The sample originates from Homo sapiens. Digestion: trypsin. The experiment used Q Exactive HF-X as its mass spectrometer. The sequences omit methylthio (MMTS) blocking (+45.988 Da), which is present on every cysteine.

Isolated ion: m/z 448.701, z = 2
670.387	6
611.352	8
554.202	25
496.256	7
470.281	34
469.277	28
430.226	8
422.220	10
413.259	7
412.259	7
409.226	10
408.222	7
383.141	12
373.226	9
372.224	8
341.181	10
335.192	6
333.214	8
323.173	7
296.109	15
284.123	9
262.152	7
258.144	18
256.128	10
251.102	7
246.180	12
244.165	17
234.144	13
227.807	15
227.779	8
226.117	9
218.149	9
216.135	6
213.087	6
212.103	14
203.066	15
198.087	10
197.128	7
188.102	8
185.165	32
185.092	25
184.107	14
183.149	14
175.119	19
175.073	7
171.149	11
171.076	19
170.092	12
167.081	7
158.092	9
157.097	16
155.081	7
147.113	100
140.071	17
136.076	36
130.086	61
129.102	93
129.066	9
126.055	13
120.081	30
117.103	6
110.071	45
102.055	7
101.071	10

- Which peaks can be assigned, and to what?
  y1 147.113, y2 296.109, y3 383.141, y5 554.202, y1-H2O 129.102, y1-NH3 130.086, b2-H2O 212.103, b2-NH3 213.087, b5-H2O 496.256, a1 101.071

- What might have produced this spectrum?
  QTIGNSCK
P(correct): 0.98

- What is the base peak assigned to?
  The ion observed at m/z 147.113 is y1. It represents the last residue (K), charge 1+.